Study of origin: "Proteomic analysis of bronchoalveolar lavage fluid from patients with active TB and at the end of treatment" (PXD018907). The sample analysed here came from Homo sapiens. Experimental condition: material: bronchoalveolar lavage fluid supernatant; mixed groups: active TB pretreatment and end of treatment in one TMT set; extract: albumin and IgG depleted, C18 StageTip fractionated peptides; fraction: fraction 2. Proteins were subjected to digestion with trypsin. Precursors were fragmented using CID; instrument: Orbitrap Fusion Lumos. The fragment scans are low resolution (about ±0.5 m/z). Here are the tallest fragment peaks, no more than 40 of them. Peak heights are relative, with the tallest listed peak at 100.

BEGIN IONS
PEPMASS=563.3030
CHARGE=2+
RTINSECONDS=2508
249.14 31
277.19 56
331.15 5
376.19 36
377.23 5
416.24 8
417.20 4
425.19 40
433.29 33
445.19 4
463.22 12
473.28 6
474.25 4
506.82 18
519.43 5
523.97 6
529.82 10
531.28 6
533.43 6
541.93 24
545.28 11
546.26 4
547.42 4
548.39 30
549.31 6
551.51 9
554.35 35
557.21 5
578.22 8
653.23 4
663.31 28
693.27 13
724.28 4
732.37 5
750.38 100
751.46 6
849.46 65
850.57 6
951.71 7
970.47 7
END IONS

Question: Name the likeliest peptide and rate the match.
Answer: IYVSDDGK(+229.16)
Probability correct: 0.99

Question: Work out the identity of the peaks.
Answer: y2 +GK(+229.16) at 433.29, y3 +D at 548.39, y4 +D at 663.31, y5 +S at 750.38, y6 +V at 849.46, y6 2+ at 425.19, y7 2+ +Y at 506.82, b2 +IY at 277.19, b4 +VS at 463.22, b5 +D at 578.22, b6 +D at 693.27, y3-NH3 at 531.28, b4-H2O at 445.19, a2 at 249.14, b3 or y1 at 376.19, prec-H2O 2+ at 554.35, y3 isotope at 549.31, y5 isotope at 751.46, y6 isotope at 850.57